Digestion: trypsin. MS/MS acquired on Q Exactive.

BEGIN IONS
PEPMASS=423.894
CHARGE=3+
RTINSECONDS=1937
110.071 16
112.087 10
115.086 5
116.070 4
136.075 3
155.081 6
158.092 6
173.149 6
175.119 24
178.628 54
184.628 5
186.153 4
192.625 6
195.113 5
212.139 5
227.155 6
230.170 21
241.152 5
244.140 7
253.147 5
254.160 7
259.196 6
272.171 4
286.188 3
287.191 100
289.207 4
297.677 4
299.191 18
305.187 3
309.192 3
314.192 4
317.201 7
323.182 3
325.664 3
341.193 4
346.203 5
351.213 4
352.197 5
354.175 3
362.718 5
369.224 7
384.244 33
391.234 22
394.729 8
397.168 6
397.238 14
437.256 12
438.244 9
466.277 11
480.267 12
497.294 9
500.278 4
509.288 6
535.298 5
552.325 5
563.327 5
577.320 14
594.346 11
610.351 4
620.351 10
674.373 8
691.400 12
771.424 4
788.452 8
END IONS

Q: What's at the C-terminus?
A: It is arginine (R).

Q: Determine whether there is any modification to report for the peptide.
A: Yes, this peptide has a TMT 6/10/11-plex tag on the N-terminus and phosphorylation on S1.

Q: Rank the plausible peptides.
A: (tmt)-S(ph)PRGPPPPR, 99%

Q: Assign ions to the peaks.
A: 112.09 [imm R-NH3], 158.09 [y(1)-NH3], 175.12 [y(1)], 230.17 [whole tag], 254.16 [y(2)-H2O], 272.17 [y(2)], 305.19 [b(4)-H3PO4++], 325.66 [b(3)++], 351.21 [y(3)-H2O], 352.20 [y(3)-NH3], 354.18 [b(4)++], 369.22 [y(3)], 391.23 [prec-H3PO4+++], 397.17 [b(1)], 437.26 [y(8)++], 466.28 [y(4)], 563.33 [y(5)], 620.35 [y(6)]